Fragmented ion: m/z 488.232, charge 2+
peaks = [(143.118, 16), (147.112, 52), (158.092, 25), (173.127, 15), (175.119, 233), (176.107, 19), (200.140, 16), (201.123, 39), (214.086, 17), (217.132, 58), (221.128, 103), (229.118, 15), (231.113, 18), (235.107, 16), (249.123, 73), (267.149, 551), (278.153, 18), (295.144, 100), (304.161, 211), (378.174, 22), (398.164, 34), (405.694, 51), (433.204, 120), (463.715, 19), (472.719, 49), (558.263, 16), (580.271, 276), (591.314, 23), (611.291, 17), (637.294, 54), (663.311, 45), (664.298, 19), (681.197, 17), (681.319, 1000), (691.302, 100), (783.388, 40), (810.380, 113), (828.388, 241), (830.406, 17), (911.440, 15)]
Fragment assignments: 158.092 y1-NH3+, 175.119 y1+, 221.128 int(FT-CO), 231.113 int(FT-H2O), 249.123 int(FT), 267.149 a2+, 295.144 b2+, 304.161 y2+, 405.694 y6-H2O++, 433.204 y3+, 580.271 y4+, 663.311 y5-H2O+, 664.298 y5-NH3+, 681.319 y5+, 810.380 y6-H2O+, 828.388 y6+
Possible peptides:
#1 FFTFEER, probability 99%
PTMs: none; Formula: C47H62N10O13; Monoisotopic mass: 974.4498 Da; Explained intensity: 82%; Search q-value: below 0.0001; From protein: Glycerol-3-phosphate dehydrogenase (B9G79_17285, A0A1Z3NCN3); Residues: 394-400; Species: Bdellovibrio bacteriovorus; Neutral mass: 974.449 Da

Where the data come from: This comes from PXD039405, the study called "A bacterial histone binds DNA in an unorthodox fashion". Experimental condition: organism: Bdellovibrio bacteriovorus; material: cells; extract: whole cell extract; method: Q Exactive, HCD, 120 min gradient. The sample was digested using trypsin. Precursors were fragmented using HCD.